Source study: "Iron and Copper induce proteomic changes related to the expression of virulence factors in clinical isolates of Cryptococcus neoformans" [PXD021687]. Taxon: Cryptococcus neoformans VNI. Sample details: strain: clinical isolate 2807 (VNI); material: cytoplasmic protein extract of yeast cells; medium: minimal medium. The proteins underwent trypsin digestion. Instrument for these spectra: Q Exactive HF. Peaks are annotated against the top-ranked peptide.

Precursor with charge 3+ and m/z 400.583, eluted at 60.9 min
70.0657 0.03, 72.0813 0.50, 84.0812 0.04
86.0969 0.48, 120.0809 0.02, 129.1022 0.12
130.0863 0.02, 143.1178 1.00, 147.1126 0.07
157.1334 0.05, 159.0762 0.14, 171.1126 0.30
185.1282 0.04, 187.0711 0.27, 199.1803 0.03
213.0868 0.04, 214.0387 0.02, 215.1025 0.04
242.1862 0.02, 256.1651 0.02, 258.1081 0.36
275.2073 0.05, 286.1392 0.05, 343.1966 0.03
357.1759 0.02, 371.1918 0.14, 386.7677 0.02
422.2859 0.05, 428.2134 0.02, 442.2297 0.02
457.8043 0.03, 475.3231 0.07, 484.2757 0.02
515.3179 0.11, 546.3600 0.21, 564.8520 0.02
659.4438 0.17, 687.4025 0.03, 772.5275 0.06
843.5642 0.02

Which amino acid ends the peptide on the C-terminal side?
Lysine, written K.

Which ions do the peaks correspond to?
147.11 y1 +K; 275.21 y2 +K; 475.32 y4 +SI; 546.36 y5 +A; 659.44 y6 +I; 772.53 y7 +L; 386.77 y7++; 843.56 y8 +A; 422.29 y8++; 457.80 y9++ +A; 515.32 y10++ +D; 564.85 y11++ +V; 171.11 b2 +AV; 286.14 b3 +D; 357.18 b4 +A; 428.21 b5 +A; 129.10 y1-H2O; 130.09 y1-NH3; 143.12 a2; 157.13 internal-AL-CO; 159.08 internal-AS; 185.13 internal-AL; 187.07 internal-DA; 215.10 internal-VD; 242.19 internal-IK; 256.17 internal-AAL; 258.11 internal-DAA; 371.19 internal-DAAL; 72.08 immonium V; 84.08 immonium K-NH3; 86.10 immonium L/I

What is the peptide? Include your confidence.
AVDAALIASIKK
Confidence in the match: 99%

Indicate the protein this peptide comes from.
60S ribosomal protein L6 (CNAG_02234, J9VSJ2), residues 199 to 210.

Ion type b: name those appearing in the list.
b2, b3, b4 and b5.

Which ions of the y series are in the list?
y1, y2, y4, y5, y6, y7, y8, y9, y10 and y11.

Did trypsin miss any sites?
Missed cleavage count: 1; located after K11.